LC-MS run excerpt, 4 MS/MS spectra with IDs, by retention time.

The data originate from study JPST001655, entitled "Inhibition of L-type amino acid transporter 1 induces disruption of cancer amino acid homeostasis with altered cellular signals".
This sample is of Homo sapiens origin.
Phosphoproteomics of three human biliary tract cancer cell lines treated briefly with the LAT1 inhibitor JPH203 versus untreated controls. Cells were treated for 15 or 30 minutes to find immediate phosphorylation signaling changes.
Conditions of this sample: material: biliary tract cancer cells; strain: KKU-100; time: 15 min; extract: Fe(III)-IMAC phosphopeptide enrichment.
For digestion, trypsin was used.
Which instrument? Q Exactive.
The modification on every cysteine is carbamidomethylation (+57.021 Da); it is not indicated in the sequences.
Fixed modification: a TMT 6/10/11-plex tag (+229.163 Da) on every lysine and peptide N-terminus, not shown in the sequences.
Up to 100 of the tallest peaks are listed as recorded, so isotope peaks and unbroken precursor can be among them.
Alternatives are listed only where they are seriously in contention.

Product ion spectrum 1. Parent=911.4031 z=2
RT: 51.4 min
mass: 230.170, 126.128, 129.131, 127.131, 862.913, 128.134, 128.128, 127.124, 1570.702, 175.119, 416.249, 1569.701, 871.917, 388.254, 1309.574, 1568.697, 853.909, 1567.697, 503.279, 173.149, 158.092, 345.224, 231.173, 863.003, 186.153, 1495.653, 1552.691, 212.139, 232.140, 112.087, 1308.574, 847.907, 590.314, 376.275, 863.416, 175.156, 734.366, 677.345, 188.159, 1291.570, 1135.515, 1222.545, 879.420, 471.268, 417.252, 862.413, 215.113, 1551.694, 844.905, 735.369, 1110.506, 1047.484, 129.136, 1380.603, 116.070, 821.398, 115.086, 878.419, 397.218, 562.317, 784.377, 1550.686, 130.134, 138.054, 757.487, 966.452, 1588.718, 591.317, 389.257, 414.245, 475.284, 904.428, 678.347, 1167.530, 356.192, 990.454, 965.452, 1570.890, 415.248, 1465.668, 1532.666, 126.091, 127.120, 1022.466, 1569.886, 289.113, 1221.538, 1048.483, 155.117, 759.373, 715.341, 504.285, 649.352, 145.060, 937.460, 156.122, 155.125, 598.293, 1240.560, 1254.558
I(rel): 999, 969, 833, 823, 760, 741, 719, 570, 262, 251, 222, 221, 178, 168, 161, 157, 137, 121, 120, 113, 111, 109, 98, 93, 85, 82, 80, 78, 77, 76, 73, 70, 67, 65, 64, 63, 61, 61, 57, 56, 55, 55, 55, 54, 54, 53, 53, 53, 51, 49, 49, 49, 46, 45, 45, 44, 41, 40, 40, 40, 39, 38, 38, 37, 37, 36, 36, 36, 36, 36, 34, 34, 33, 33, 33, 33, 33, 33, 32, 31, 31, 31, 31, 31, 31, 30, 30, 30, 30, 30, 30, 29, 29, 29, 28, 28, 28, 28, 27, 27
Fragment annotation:
- imm R-NH3, 112.09
- tag reporter, 126.13
- tag reporter, 127.12
- tag reporter, 127.12
- tag reporter, 127.13
- tag reporter, 128.13
- tag reporter, 128.13
- tag reporter, 129.13
- tag reporter, 129.14
- tag reporter, 130.13
- y1-NH3, 158.09
- y1, 175.12
- y2-NH3, 215.11
- tag ion, 230.17
- tag ion iso1, 231.17
- y2, 232.14
- internal-SGSG, 289.11
- y3, 345.22
- a1, 388.25
- a1 iso1, 389.26
- y4-H3PO4, 414.25
- b1, 416.25
- b1 iso1, 417.25
- y5-H3PO4, 471.27
- a2, 475.28
- b2, 503.28
- b2 iso1, 504.29
- a3, 562.32
- b3, 590.31
- b3 iso1, 591.32
- a4, 649.35
- b4, 677.35
- b4 iso1, 678.35
- b5, 734.37
- b5 iso1, 735.37
- y9-H3PO4, 759.37
- b6, 821.40
- precursor-H3PO4²⁺, 862.41
- b7, 878.42
- a8, 937.46
- b8, 965.45
- b8 iso1, 966.45
- y12-H3PO4, 990.45
- b9, 1022.47
- y13-H3PO4, 1047.48
- y13-H3PO4 iso1, 1048.48
- y15-H3PO4, 1221.54
- y16-H3PO4, 1308.57
Leading candidate: WSSSGSGSGSGSGS(ph)LGR
Estimated probability: 0.95
Elemental formula: C67[13C]4H114N22[15N]O31P | Theoretical neutral mass: 1820.7893 Da | Error: +1.3 ppm

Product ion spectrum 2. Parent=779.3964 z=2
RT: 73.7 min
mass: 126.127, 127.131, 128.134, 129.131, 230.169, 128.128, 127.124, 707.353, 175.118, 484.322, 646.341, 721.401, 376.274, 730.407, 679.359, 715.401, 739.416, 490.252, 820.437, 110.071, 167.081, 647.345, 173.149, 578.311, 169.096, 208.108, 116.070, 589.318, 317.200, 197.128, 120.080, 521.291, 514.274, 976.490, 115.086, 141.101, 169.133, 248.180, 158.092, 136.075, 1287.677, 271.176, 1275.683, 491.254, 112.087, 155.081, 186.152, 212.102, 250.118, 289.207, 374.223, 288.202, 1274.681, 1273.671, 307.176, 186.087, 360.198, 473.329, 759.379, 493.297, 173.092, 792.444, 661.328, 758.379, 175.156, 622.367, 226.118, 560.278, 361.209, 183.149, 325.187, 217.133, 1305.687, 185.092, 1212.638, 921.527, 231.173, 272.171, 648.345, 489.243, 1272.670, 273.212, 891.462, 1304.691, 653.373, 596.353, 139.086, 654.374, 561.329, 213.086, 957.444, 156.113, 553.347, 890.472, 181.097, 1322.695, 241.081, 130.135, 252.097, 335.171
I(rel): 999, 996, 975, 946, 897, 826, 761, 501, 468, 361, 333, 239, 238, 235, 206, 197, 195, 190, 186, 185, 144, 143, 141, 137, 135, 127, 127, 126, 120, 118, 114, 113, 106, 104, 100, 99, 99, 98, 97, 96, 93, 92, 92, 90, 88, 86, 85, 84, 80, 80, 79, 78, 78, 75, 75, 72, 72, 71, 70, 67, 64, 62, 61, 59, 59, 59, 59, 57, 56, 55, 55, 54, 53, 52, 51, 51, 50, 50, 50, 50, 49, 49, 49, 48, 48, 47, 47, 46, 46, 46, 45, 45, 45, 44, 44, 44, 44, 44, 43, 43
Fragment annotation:
- imm R-NH3, 112.09
- imm F, 120.08
- tag reporter, 126.13
- tag reporter, 127.12
- tag reporter, 127.13
- tag reporter, 128.13
- tag reporter, 128.13
- tag reporter, 129.13
- tag reporter, 130.14
- y1-NH3, 158.09
- y1, 175.12
- tag ion, 230.17
- tag ion iso1, 231.17
- y2-NH3, 271.18
- y2, 288.20
- a1, 289.21
- b1, 317.20
- b2, 374.22
- y4, 484.32
- a3, 493.30
- b3, 521.29
- y5-H3PO4, 553.35
- b4, 578.31
- a5, 679.36
- b5, 707.35
- precursor-H3PO4²⁺, 730.41
- a6, 792.44
- b6, 820.44
- b8-H3PO4, 976.49
Leading candidate: SGFGEISS(ph)PVIR
Estimated probability: 0.95
Elemental formula: C63[13C]4H110N16[15N]O23P | Theoretical neutral mass: 1556.7803 Da | Error: -1.3 ppm

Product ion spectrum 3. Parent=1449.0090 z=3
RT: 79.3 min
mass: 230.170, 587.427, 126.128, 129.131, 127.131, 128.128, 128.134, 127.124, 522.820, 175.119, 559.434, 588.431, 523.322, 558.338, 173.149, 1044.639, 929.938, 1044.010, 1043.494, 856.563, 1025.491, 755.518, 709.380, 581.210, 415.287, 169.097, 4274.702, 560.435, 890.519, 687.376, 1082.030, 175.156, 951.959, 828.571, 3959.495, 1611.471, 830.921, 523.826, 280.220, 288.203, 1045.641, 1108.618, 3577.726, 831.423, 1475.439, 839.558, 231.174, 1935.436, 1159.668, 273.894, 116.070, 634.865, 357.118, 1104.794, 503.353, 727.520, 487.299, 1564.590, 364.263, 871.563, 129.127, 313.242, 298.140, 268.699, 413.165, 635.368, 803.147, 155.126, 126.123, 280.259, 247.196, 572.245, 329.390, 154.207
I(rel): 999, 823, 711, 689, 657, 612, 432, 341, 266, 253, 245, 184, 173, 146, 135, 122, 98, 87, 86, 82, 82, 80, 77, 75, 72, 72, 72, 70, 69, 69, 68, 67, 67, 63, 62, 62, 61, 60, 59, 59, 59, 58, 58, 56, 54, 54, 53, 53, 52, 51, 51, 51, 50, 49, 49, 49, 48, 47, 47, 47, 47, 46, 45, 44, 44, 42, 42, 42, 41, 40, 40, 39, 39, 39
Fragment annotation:
- tag reporter, 126.12
- tag reporter, 126.13
- tag reporter, 127.12
- tag reporter, 127.13
- tag reporter, 128.13
- tag reporter, 128.13
- tag reporter, 129.13
- tag reporter, 129.13
- internal-PA, 169.10
- y1, 175.12
- tag ion, 230.17
- tag ion iso1, 231.17
- y2, 288.20
- internal-PAE, 298.14
- internal-PAED, 413.17
- y4, 487.30
- y7²⁺, 522.82
- y7²⁺ iso1, 523.32
- y7²⁺ iso2, 523.83
- y5, 558.34
- a1, 559.43
- a1 iso1, 560.44
- b1, 587.43
- b1 iso1, 588.43
- b8²⁺, 634.87
- b8²⁺ iso1, 635.37
- y6, 687.38
- y10²⁺, 709.38
- a3, 727.52
- b3, 755.52
- a4, 828.57
- y12²⁺, 830.92
- y12²⁺ iso1, 831.42
- b4, 856.56
- b15²⁺, 1043.49
- y7, 1044.64
- y7 iso1, 1045.64
- y8, 1159.67
Leading candidate: KPATPAEDDEDDDIDLFGS(ph)DNEEEDKEAAQLR
Estimated probability: 0.90
Elemental formula: C171[13C]12H286N42[15N]3O74P | Theoretical neutral mass: 4344.0051 Da | Error: +0.0 ppm | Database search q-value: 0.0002

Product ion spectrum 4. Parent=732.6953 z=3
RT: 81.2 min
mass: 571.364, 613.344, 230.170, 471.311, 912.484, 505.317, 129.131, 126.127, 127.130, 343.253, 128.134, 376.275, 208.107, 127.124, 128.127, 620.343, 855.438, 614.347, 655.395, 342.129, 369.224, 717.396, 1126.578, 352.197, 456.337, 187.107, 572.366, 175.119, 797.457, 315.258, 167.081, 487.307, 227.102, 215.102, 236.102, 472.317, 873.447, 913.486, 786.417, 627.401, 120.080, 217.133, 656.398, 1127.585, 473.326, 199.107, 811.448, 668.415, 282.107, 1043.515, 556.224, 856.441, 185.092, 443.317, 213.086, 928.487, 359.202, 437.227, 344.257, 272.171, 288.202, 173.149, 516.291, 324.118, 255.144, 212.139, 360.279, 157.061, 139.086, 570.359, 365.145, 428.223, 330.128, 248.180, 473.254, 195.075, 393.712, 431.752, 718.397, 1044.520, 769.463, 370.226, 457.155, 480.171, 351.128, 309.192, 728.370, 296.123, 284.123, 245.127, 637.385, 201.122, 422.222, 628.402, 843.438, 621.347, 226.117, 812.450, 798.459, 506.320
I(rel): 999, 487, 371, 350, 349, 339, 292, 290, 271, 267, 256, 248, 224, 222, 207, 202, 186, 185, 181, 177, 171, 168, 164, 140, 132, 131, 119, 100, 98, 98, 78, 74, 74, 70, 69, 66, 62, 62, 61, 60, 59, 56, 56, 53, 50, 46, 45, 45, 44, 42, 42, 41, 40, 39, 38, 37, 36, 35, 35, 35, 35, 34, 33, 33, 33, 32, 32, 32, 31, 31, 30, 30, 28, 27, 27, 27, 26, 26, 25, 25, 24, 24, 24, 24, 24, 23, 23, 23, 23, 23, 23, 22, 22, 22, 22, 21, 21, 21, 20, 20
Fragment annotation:
- tag reporter, 126.13
- tag reporter, 127.12
- tag reporter, 127.13
- tag reporter, 128.13
- tag reporter, 128.13
- tag reporter, 129.13
- internal-DP-CO, 185.09
- internal-VS, 187.11
- internal-PE-CO, 199.11
- internal-DP, 213.09
- internal-DV, 215.10
- internal-PE, 227.10
- tag ion, 230.17
- a1, 315.26
- internal-DPE-H2O, 324.12
- internal-DVD, 330.13
- internal-DPE, 342.13
- b1, 343.25
- b1 iso1, 344.26
- y4²⁺, 359.20
- y1, 376.28
- y5-H3PO4²⁺, 393.71
- y6-H3PO4²⁺, 437.23
- b2, 456.34
- internal-DPED, 457.16
- y2-H2O, 487.31
- y2, 505.32
- y2 iso1, 506.32
- internal-PEDVD, 556.22
- b3, 571.36
- b3 iso1, 572.37
- y3, 620.34
- y3 iso1, 621.35
- b4, 668.42
- y4, 717.40
- y4 iso1, 718.40
- a5, 769.46
- y5-H3PO4, 786.42
- b5, 797.46
- b5 iso1, 798.46
- y6-H3PO4, 873.45
- b6, 912.48
- b6 iso1, 913.49
- b8, 1126.58
- b8 iso1, 1127.59
Leading candidate: LLDPEDVDVSS(ph)PDEK
Estimated probability: 0.98
Elemental formula: C86[13C]8H153N18[15N]2O37P | Theoretical neutral mass: 2195.0652 Da | Error: -0.5 ppm